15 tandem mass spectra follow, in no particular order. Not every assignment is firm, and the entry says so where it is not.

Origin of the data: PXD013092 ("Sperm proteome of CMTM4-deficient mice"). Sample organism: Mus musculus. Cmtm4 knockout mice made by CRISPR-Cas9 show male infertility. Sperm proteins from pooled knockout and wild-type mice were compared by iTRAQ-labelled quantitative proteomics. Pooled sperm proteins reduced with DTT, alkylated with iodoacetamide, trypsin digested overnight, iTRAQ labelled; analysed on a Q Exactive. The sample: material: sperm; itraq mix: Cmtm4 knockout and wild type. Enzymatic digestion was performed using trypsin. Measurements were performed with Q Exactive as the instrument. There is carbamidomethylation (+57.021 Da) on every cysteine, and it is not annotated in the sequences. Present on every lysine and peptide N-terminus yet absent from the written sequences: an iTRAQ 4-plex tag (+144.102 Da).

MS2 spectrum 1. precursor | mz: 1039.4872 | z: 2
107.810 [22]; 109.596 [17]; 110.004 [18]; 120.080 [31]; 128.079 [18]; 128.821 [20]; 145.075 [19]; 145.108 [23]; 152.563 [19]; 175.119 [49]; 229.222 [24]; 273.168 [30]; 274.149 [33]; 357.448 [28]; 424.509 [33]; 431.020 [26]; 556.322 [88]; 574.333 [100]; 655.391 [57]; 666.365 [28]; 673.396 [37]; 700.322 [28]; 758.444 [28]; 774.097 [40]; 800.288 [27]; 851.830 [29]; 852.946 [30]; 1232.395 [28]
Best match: no peptide assigned

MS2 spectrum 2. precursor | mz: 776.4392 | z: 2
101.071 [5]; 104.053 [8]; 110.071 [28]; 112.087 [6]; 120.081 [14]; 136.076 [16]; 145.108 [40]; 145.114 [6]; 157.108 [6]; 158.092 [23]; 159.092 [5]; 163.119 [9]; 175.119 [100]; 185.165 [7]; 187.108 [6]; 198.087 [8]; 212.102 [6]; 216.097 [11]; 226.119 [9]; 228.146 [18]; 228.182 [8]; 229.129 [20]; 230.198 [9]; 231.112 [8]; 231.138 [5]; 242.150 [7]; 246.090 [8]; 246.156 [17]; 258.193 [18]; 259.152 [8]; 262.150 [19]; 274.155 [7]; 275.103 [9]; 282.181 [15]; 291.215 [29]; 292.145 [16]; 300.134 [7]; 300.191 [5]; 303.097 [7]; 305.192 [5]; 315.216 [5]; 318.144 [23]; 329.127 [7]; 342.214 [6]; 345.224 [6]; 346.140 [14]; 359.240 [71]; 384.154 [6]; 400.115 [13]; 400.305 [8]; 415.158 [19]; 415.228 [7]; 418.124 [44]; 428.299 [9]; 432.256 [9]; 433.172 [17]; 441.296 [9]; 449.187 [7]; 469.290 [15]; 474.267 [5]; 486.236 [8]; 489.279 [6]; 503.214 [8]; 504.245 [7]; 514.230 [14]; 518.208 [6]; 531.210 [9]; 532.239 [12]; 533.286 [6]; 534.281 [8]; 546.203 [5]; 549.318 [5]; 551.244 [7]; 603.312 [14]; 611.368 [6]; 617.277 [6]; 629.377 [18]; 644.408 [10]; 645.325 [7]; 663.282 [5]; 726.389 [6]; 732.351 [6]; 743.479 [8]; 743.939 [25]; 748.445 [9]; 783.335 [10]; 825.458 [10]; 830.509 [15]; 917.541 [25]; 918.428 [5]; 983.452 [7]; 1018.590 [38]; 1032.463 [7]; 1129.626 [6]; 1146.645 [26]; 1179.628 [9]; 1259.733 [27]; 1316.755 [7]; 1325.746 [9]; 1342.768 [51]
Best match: not identified

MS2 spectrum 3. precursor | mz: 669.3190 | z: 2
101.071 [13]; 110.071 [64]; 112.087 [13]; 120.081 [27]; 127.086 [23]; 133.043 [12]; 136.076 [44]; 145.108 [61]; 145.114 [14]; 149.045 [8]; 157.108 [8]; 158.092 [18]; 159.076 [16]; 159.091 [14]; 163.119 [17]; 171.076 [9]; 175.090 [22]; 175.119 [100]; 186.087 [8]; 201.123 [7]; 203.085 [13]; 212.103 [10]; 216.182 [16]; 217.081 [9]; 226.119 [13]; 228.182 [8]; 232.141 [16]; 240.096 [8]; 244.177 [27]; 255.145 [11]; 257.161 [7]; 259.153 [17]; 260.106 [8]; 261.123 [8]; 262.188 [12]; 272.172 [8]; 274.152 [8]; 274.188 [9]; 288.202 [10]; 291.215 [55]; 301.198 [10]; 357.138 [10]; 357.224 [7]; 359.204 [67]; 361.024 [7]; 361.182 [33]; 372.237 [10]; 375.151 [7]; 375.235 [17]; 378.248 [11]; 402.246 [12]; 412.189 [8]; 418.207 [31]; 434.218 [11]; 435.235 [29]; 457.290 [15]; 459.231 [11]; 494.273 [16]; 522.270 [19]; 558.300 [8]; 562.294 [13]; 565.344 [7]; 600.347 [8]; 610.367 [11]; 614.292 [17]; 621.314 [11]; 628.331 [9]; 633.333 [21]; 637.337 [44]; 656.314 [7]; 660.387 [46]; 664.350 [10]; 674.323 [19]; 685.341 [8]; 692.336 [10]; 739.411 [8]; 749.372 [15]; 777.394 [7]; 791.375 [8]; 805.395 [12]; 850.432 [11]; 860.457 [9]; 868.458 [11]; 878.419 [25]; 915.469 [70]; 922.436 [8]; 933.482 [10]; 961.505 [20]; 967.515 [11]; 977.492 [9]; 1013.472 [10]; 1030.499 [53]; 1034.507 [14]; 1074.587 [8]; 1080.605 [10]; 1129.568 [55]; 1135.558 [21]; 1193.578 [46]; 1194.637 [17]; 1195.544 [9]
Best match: no reliable match

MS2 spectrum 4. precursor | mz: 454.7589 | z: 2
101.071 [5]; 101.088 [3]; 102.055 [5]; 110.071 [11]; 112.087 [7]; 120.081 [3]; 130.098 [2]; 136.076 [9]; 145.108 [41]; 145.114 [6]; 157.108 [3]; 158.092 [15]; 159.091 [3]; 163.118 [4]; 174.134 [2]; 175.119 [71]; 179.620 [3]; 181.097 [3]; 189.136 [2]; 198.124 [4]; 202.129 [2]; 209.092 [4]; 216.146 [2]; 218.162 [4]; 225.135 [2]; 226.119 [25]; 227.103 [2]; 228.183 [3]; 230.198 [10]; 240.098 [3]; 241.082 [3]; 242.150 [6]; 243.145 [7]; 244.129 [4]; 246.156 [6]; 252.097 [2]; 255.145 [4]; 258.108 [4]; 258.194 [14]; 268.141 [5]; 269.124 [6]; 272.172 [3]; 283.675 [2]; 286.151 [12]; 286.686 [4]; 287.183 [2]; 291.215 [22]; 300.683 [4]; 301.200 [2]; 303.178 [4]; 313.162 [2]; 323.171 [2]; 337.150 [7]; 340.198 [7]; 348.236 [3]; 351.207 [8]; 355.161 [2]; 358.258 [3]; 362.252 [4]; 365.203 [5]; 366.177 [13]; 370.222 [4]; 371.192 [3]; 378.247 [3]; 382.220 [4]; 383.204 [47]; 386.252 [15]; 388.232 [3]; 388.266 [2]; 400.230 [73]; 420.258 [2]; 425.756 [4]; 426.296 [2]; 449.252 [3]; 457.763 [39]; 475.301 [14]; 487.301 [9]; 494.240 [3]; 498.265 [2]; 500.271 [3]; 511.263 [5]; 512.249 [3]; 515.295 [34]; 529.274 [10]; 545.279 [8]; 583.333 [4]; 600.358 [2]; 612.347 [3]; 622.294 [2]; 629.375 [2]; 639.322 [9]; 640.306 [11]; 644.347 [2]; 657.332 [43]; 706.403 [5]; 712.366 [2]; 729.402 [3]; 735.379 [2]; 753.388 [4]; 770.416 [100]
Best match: no peptide assigned

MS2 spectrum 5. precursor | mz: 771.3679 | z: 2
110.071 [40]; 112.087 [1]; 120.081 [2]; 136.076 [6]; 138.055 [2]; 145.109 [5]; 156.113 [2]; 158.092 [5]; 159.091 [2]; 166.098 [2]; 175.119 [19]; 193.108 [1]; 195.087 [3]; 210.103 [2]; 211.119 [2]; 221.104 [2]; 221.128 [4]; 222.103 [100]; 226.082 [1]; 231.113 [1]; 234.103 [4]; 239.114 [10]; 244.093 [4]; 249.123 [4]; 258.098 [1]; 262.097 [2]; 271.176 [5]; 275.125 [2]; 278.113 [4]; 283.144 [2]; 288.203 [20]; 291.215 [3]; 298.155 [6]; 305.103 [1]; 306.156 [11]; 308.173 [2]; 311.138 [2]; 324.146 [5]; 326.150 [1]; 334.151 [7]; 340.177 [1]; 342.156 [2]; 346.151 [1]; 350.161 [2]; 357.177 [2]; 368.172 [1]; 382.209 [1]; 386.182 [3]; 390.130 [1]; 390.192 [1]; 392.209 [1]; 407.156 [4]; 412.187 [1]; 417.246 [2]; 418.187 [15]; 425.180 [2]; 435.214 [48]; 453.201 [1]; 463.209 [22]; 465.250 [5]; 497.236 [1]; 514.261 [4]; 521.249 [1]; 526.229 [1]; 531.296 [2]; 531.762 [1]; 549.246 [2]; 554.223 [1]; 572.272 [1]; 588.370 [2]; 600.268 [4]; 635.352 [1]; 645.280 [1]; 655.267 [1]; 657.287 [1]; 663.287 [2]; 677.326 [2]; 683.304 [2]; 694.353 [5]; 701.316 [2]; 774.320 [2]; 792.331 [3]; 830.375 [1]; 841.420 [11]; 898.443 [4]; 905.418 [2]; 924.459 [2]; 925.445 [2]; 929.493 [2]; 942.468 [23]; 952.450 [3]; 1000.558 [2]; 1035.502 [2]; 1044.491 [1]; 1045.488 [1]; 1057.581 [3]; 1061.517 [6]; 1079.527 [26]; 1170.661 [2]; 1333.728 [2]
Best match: no confident match

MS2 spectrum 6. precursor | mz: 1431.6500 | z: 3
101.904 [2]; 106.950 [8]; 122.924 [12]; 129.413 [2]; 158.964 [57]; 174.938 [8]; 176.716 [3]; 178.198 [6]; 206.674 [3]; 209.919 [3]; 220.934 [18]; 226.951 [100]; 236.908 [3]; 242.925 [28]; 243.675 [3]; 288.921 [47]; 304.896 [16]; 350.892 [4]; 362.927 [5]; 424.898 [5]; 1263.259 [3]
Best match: no reliable match

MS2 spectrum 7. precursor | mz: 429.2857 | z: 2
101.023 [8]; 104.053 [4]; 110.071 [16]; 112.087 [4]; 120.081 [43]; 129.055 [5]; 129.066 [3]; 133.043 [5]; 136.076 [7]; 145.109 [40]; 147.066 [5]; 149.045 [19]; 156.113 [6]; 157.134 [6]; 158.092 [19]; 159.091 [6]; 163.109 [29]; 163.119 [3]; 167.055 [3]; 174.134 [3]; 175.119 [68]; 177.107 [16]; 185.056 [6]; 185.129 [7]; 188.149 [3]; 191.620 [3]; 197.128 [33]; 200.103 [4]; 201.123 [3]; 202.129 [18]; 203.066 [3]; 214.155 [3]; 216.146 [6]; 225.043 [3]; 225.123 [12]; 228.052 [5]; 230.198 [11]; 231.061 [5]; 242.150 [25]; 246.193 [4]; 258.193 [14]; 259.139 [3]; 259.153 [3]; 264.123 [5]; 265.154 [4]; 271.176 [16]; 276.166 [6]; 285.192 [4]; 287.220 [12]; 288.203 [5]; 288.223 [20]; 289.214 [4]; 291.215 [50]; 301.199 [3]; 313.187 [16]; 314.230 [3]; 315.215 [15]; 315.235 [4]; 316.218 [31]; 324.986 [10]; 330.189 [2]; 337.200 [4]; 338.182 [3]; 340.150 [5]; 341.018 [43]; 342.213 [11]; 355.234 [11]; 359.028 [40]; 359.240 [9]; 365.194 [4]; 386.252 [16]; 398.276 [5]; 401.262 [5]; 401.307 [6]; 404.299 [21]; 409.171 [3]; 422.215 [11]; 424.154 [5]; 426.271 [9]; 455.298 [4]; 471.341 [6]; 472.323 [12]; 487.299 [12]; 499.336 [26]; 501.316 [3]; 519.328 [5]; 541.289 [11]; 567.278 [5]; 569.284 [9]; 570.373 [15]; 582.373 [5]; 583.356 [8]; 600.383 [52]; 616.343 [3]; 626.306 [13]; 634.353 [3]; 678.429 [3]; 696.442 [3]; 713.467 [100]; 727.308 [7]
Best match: LGALAIR - fairly high
Molecular formula: C36[13C]3H72N11[15N]O9
Mass error: -5.6 ppm
What each peak is: y_1 (175.119) | y_2 (288.203) | y_3 (359.240) | y_4 (472.323) | y_6 (600.383) | b_1 (258.193) | b_2 (315.215) | b_3 (386.252) | b_4 (499.336) | b_5 (570.373) | y_1-NH3 (158.092) | y_2-NH3 (271.176) | y_3-NH3 (342.213) | y_4-NH3 (455.298) | y_6-NH3 (583.356) | a_1 (230.198) | a_2 (287.220) | a_4 (471.341) | int GAL (242.150) | int GALA (313.187) | R-NH3 immonium (112.087) | tag ion (145.109)

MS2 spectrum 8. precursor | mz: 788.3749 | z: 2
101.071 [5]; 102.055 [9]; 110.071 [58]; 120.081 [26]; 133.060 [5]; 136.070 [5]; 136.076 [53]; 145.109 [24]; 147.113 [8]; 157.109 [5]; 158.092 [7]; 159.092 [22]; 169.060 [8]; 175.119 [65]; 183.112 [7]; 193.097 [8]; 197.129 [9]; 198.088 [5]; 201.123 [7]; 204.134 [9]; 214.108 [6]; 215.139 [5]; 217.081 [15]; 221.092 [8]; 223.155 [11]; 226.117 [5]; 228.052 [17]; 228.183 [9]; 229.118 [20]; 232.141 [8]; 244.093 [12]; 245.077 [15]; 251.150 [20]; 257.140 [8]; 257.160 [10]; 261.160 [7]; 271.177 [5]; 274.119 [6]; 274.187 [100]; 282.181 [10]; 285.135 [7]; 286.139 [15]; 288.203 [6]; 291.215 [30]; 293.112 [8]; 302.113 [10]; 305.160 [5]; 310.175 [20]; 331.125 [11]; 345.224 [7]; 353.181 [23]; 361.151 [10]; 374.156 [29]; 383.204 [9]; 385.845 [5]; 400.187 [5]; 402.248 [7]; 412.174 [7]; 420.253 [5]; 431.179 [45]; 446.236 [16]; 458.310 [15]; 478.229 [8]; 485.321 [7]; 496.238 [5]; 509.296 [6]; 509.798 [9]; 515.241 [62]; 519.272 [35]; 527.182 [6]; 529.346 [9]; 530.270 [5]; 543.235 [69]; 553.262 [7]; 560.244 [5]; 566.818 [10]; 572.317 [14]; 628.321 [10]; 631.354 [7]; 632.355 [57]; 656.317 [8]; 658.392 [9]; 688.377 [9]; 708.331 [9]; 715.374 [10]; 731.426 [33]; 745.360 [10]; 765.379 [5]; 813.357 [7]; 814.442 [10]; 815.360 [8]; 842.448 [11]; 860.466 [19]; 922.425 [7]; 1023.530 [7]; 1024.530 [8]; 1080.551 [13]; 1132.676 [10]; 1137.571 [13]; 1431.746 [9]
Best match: no reliable match

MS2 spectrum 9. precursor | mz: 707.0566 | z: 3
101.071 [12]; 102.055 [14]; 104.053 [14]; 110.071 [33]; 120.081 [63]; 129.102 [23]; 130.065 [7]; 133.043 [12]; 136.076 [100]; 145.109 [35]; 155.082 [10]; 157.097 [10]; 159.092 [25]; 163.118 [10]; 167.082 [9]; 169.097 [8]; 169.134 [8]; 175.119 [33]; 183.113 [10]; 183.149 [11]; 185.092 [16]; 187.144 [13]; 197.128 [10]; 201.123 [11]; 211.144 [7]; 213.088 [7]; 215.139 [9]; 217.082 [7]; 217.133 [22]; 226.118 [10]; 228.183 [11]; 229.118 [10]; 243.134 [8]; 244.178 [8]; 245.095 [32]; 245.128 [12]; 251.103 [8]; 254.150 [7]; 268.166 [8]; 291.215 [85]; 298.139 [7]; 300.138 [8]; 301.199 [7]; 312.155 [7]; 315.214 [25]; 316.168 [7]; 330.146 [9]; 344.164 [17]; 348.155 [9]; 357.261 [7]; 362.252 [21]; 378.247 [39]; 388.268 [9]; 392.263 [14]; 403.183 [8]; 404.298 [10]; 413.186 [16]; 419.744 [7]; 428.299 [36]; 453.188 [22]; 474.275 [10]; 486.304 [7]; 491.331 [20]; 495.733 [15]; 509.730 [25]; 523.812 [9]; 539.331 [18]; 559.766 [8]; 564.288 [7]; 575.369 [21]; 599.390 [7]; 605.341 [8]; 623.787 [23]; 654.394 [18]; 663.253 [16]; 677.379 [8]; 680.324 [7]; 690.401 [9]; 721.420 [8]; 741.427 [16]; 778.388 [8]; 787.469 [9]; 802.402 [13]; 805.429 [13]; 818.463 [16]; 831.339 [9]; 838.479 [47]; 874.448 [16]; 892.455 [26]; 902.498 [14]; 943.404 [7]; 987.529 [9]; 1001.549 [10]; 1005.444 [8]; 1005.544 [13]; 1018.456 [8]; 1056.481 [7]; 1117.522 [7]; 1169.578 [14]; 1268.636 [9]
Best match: no peptide assigned

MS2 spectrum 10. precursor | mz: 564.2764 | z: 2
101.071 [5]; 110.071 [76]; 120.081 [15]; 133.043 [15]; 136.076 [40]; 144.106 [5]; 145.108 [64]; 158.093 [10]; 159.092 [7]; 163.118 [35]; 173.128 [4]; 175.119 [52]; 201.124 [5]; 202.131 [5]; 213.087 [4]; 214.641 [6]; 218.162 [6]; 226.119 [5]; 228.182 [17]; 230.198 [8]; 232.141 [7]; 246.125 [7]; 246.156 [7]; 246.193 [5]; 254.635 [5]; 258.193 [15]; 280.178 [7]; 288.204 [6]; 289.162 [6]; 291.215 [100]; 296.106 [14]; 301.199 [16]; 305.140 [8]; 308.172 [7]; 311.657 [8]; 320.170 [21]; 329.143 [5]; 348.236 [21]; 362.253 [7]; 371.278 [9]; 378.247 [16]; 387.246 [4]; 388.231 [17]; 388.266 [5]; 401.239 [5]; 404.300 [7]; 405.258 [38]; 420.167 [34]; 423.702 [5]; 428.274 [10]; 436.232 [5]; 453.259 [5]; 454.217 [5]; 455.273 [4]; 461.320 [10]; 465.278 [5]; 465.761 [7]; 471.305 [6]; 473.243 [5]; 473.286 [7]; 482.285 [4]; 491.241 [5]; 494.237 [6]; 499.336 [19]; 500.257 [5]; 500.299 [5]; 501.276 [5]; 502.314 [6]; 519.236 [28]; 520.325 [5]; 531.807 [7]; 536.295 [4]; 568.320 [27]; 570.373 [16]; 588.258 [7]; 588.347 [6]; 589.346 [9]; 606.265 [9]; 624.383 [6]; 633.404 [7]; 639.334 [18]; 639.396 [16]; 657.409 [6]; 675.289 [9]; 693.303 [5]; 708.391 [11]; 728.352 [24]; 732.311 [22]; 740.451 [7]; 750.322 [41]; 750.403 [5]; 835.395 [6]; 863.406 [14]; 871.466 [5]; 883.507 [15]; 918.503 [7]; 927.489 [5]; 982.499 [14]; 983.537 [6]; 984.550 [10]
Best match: no reliable match

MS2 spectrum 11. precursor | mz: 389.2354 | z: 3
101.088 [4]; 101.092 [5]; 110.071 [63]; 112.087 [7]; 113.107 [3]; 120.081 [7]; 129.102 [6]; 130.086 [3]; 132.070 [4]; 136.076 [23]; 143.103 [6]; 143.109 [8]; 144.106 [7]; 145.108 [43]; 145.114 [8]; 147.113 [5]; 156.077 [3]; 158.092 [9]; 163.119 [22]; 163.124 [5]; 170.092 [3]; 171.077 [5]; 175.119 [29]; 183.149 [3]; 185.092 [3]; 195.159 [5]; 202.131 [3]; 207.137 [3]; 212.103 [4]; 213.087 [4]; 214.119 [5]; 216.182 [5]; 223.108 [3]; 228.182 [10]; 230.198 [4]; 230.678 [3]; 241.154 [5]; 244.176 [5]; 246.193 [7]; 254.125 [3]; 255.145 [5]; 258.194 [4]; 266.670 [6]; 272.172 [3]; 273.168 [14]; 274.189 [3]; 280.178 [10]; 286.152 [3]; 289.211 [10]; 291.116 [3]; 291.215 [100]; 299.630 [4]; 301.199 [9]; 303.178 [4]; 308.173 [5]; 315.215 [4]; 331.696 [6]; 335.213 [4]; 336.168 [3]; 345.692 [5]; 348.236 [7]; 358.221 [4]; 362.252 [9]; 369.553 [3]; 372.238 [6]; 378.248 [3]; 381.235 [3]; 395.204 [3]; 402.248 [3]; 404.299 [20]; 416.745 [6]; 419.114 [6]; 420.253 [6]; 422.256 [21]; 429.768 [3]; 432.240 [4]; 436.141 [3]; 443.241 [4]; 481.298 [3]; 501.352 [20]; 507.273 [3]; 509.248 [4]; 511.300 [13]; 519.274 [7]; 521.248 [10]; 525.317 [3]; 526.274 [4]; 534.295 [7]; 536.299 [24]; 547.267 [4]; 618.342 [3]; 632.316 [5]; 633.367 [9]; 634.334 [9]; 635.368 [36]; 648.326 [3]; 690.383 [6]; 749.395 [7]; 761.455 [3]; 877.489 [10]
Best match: YSNRPLK - fairly high
Molecular formula: C47[13C]6H88N14[15N]2O13
Mass error: -1.3 ppm
What each peak is: y_1 (291.215) | y_2 (404.299) | y_3 (501.352) | y_6++ (429.768) | b_1 (308.173) | b_2 (395.204) | b_3 (509.248) | y_1-NH3 (274.189) | b_4-NH3 (648.326) | a_1 (280.178) | R-NH3 immonium (112.087) | Y immonium (136.076) | tag ion (145.108)

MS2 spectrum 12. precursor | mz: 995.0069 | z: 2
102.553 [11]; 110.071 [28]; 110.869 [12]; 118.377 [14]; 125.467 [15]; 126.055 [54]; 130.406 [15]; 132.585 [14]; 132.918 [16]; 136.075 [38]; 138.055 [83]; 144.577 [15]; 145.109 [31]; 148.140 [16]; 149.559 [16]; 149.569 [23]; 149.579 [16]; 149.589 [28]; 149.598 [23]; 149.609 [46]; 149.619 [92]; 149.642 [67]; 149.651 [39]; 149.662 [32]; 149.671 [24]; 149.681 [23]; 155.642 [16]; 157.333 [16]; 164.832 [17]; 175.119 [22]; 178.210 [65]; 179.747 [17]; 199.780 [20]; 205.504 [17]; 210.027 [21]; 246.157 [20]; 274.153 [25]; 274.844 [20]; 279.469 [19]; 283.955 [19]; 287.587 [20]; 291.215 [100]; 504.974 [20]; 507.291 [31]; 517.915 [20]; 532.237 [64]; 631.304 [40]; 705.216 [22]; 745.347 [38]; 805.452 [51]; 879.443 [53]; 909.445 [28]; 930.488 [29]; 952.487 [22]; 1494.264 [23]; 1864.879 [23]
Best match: EEEVNYLYGQLSEK - medium
What each peak is: y_1 (291.215) | y_3 (507.291) | y_6 (805.452) | b_1 (274.153) | b_3 (532.237) | b_4 (631.304) | b_5 (745.347) | a_1 (246.157) | Y immonium (136.075) | tag ion (145.109)

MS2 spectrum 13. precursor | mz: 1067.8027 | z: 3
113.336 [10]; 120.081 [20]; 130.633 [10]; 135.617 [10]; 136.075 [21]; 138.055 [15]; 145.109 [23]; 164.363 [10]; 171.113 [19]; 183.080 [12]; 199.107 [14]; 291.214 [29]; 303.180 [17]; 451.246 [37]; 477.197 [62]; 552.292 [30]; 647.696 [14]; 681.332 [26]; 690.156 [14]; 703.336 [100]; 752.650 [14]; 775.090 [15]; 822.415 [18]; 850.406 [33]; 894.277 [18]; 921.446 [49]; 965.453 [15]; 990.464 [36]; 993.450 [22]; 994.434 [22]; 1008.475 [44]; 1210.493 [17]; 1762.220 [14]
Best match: no confident match

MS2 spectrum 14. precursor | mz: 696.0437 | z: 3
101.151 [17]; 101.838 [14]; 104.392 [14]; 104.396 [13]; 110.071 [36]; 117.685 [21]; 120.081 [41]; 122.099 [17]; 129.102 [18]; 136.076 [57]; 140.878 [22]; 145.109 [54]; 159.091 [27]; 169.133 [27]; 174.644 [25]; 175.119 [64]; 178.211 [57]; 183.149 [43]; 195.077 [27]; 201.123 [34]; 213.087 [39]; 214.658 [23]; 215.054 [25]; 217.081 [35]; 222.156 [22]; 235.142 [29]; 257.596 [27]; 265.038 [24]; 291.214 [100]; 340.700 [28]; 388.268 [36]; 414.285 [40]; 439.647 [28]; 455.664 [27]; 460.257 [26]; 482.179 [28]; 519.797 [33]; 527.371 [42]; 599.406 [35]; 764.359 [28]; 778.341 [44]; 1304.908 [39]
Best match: unidentified

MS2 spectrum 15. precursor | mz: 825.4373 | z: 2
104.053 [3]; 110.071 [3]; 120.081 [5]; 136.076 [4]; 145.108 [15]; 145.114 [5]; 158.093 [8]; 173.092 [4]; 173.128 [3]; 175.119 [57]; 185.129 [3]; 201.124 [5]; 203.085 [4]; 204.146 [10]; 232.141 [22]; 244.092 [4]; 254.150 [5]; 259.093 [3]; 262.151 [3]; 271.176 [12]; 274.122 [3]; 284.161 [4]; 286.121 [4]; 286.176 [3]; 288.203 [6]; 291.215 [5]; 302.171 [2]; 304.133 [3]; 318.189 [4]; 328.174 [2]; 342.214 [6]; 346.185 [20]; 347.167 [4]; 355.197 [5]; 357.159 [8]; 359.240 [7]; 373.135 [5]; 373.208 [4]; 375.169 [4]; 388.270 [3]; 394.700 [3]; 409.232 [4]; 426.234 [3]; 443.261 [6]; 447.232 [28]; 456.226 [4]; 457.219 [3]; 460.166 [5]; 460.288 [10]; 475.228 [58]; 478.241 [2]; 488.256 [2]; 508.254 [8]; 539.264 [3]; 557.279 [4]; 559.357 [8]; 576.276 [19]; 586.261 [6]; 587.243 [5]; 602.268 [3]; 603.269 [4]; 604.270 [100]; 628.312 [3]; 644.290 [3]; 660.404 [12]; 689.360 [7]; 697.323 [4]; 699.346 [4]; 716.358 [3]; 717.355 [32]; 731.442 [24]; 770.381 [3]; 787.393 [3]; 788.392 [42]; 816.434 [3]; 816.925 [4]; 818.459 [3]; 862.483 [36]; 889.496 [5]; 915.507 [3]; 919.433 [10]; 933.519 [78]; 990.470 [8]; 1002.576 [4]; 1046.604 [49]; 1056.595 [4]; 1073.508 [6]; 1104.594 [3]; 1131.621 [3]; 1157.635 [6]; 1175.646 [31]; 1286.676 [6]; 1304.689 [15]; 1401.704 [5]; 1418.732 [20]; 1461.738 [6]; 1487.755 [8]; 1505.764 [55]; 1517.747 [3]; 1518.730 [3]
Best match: no confident match